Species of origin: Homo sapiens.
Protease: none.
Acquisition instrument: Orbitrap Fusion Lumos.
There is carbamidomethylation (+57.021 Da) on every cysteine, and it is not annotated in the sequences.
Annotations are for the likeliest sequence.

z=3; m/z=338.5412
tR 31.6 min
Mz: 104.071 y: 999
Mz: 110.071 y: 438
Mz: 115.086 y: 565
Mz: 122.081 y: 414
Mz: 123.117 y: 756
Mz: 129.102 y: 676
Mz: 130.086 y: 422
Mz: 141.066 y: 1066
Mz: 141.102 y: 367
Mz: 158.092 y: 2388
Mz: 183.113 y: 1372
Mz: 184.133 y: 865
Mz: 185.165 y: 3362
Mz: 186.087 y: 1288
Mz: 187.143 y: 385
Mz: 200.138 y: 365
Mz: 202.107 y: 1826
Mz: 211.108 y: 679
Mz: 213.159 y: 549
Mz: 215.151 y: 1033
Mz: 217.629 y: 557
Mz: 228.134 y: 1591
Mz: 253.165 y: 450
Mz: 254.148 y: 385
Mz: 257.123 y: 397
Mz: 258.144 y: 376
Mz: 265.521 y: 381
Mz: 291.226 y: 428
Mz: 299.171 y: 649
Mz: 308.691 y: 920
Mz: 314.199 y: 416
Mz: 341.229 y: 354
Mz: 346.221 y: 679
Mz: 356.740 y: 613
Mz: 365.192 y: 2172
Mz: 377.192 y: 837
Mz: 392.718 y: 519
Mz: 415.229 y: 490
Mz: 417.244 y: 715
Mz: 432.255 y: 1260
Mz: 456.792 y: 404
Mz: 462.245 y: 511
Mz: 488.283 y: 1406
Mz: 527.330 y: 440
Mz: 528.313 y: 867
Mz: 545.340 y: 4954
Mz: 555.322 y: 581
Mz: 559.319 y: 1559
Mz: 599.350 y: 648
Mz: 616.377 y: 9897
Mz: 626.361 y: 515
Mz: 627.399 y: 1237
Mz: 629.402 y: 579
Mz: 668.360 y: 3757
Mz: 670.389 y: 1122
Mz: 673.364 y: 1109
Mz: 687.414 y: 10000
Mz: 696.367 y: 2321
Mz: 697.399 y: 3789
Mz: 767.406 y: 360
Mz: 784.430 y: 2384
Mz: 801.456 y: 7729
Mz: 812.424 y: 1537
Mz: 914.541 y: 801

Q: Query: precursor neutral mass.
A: Take the m/z, subtract 1.00728, multiply what remains by 3, and you get 1012.602 Da.

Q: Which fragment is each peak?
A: 129.10 y1-H2O, 130.09 y1-NH3, 158.09 internal-NA-CO, 185.17 a2, 186.09 internal-NA, 200.14 internal-LN-CO, 213.16 b2, 228.13 internal-LN, 257.12 internal-NAA, 258.14 y2-H2O, 299.17 internal-LNA, 308.69 y5 2+, 341.23 internal-ALR, 392.72 y7-NH3 2+, 415.23 y3-NH3, 432.26 y3, 527.33 y4-H2O, 528.31 y4-NH3, 545.34 y4, 599.35 y5-NH3, 616.38 y5, 670.39 y6-NH3, 687.41 y6, 784.43 y7-NH3, 801.46 y7, 914.54 y8

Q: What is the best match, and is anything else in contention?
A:
#1 VLNAALREK	near certain

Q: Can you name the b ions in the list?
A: b2.

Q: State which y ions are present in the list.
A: y3, y4, y5, y6, y7 and y8.

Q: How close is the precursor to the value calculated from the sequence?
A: The calculated m/z equals 338.5416; accordingly, the error equals -1.1 ppm.

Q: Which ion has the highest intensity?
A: The signal at m/z 687.414 corresponds to y6, namely the last 6 residues (AALREK), charge 1+.